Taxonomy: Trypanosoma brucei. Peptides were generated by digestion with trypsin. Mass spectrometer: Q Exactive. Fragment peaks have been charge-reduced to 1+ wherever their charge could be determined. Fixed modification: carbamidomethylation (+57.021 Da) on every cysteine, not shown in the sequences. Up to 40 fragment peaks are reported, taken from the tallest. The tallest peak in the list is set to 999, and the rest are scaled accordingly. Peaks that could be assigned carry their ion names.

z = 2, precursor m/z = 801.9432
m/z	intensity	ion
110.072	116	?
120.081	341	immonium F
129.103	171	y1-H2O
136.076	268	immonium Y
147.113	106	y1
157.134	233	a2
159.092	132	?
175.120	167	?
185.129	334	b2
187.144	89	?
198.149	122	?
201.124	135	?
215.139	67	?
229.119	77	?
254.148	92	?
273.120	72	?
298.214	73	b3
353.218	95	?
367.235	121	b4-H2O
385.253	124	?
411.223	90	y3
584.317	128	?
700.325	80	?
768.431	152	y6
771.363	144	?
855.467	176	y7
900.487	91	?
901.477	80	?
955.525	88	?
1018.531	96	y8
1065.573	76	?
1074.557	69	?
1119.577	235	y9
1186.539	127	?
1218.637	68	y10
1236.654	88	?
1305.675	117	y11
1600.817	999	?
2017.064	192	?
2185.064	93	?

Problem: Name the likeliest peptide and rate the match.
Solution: ALLSVTYSPFLYTK (confidence 99%)

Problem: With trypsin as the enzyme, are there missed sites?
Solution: Count: 0.

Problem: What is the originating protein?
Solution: Uncharacterized protein (Tb06.5F5.940, Q583L9), residues 4071 to 4084.

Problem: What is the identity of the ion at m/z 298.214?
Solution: You are looking at b3 at m/z 298.214, which corresponds to the first 3 residues (ALL), charge 1+.